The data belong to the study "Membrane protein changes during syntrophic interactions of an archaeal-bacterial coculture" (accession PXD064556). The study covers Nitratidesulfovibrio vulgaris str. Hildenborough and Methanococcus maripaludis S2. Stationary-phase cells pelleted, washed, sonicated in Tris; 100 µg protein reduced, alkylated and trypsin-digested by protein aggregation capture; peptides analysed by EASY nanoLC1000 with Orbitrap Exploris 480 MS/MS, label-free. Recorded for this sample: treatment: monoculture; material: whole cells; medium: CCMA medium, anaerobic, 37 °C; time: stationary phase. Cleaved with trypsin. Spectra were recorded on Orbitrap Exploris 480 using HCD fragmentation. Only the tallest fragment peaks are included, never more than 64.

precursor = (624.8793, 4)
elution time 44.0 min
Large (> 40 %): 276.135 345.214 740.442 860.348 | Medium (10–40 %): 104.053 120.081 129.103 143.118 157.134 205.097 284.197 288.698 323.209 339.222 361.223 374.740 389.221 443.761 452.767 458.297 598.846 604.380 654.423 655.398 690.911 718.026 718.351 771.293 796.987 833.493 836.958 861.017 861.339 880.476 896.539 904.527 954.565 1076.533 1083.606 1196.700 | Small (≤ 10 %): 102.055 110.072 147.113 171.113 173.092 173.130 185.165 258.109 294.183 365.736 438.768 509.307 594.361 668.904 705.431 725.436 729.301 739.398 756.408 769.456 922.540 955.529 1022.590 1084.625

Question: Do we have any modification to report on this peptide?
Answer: No, none.

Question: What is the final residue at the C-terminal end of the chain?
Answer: Residue: lysine (K).

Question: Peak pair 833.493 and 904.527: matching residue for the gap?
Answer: The two peaks differ by 71.034; this matches alanine (A), residue mass 71.037.

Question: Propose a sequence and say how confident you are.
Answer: PPKPALTAGAIVALLEGKDPVLPTK
Conf.: 99%

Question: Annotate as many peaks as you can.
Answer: 102.06 Imm-E, 129.10 y1-H2O, 143.12 int(VA-CO), 147.11 y1, 171.11 int(VA), 173.09 int(TA), 284.20 int(AIV), 294.18 b6-NH3 2+, 323.21 b3, 345.21 y3, 443.76 b10-H2O 2+, 452.77 b10 2+, 458.30 y4, 509.31 b11 2+, 594.36 b13 2+, 598.85 y11 2+, 604.38 b6, 654.42 y6, 655.40 y12 2+, 690.91 y13 2+, 705.43 b7, 725.44 y22 3+, 740.44 y14 2+, 769.46 y7, 796.99 y15 2+, 833.49 b9, 861.02 y17 2+, 896.54 y18 2+, 904.53 b10, 954.57 y9, 1083.61 y10, 1196.70 y11

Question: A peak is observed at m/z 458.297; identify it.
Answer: m/z 458.297, ion y4, the last 4 residues (LPTK), charge 1+.

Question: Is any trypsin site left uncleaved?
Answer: No cut occurred after K18, so the count is 1.

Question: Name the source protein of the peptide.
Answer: F420-non-reducing hydrogenase subunit (vhuG, Q6LWL4, Methanococcus maripaludis), residues 150 to 174.

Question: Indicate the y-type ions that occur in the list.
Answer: y1, y3, y4, y6, y7, y9, y10, y11, y12, y13, y14, y15, y17, y18 and y22.